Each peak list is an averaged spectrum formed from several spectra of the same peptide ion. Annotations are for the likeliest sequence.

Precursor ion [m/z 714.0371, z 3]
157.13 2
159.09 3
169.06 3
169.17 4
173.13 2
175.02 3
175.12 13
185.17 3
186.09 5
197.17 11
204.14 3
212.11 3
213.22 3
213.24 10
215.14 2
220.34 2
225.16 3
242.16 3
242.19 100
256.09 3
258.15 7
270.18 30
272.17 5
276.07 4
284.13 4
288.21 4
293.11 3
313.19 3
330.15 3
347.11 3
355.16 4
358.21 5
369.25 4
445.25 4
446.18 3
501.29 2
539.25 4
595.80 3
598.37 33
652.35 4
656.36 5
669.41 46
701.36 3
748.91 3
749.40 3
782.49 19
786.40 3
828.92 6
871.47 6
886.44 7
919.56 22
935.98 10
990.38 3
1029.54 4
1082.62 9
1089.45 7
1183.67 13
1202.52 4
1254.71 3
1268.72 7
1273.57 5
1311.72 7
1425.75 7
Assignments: 175.12 is y(1), 288.21 is y(2), 598.37 is y(5), 669.41 is y(6), 782.49 is y(7), 919.56 is y(8), 1082.62 is y(9), 1183.67 is y(10), 1254.71 is y(11), 1311.72 is y(12), 656.36 is y(12)^2, 1425.75 is y(13), 748.91 is y(14)^2, 828.92 is y(15)^2, 935.98 is y(17)^2, 270.18 is b(2), 369.25 is b(3), 242.19 is a(2), 186.09 is internal AN, 212.11 is internal PN, 276.07 is internal DC(cam), 347.11 is internal DC(cam)A, 446.18 is internal VDC(cam)A
Suggested sequence: (cam)-IVVDC(cam)ANGATYHIAPNVLR
Conf.: 0.99
Formula: C93H150N28O28S
Share of listed intensity explained: 68%
Bond coverage: 15 of 18
Protein match: Phosphoglucosamine mutase (glmM, P31120)
Position in protein: 177-195
Species: Escherichia coli
Order not shown by the fragments: I1-V2, P15-V17

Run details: Material from Escherichia coli was analysed. The method of fragmentation was HCD.